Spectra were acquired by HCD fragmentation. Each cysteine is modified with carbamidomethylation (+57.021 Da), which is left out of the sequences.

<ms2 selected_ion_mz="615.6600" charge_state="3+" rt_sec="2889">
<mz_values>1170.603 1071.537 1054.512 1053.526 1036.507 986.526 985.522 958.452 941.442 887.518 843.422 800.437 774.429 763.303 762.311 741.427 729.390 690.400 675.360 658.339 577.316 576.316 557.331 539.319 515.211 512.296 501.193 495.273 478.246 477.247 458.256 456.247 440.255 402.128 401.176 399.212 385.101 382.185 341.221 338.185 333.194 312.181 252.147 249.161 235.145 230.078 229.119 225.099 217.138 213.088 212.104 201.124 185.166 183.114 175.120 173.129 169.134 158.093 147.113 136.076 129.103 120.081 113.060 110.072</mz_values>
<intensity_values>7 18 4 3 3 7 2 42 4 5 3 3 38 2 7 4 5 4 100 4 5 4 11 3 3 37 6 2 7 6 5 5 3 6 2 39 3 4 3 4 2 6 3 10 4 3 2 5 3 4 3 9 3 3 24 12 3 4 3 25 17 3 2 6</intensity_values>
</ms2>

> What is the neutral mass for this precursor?
Taking the proton mass 1.00728 off the m/z and then multiplying by 3 gives 1843.958 Da.

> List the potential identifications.
KSLEVGDNDLVYISHR, probability 99%

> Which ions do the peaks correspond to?
675.360 y5; 958.452 b9; 399.212 y3; 774.429 y6; 512.296 y4; 136.076 immonium Y; 175.120 y1; 1071.537 b10; 173.129 internal-SL-28; 557.331 b5; 201.124 internal-SL; 1170.603 b11; 110.072 immonium H; 312.181 y2; 402.128 internal-GDND; 887.518 y7; 225.099 internal-SH; 1054.512 b10-17; 658.339 y5-17; 158.093 y1-17; 338.185 y5(2+); 382.185 y3-17; 230.078 internal-DN; 539.319 b5-18; 183.114 internal-SL-18; 440.255 b4-18; 843.422 b8; 1053.526 b10-18; 229.119 internal-EV; 985.522 y8-17; 495.273 y4-17

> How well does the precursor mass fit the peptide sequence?
Taking 615.6549 as the calculated m/z, the error equals +8.3 ppm.

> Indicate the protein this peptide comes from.
Leucine-rich repeat and immunoglobulin-like domain-containing nogo receptor-interacting protein 1 (LINGO1, Q96FE5), residues 170 to 185; it is shared, with other genes numbering 1.